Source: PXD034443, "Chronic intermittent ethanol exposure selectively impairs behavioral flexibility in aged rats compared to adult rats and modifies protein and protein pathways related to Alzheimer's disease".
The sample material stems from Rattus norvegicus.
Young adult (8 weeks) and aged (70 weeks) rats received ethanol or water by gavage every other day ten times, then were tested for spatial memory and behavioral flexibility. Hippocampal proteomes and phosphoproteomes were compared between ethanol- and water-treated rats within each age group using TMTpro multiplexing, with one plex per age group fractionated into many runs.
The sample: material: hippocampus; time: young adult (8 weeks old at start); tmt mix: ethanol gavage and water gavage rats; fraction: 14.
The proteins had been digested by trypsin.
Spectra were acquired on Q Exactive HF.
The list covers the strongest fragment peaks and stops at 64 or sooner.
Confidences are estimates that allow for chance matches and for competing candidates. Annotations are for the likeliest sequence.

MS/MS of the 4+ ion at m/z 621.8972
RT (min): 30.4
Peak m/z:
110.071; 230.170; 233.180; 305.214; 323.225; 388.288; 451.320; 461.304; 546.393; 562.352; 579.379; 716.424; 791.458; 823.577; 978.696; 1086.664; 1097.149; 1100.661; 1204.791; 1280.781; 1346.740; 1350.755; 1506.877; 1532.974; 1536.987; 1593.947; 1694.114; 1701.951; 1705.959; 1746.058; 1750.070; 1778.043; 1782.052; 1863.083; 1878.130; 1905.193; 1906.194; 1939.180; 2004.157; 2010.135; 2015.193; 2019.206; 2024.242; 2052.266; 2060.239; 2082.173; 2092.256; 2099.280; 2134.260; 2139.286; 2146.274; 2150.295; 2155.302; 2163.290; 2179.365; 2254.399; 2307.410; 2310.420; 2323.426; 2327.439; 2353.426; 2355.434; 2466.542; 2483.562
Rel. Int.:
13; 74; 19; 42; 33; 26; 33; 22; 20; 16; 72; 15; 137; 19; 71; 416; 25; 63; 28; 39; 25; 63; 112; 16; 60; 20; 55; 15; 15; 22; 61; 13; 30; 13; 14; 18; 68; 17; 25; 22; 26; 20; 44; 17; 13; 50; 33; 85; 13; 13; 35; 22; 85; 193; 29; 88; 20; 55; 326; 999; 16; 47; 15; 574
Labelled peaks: y1 451.320; y2 579.379; y4 791.458; y6 1280.781; y8 1506.877; y9 1939.180; b2 546.393; b3 978.696; b5 1204.791; b7 1694.114; b9 1906.194; y2-NH3 562.352; tag ion 305.214
Call: IK(tmtpro)K(tmtpro)PEGK(tmtpro)PDQK(tmtpro) [0.85]; alternatively something else [0.15]
PTMs: a TMTpro tag on K2, a TMTpro tag on K3, a TMTpro tag on K7 and a TMTpro tag on K11; Theoretical neutral mass: 2483.5582 Da; Mass error: +0.6 ppm; Explained intensity: 15%; Bond coverage: 6 of 10; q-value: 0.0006; Protein's organism: Rattus norvegicus; Precursor neutral mass: 2483.560 Da; Stretches of unproven order: I1-K2, P4-E5, G6-K7, P8-D9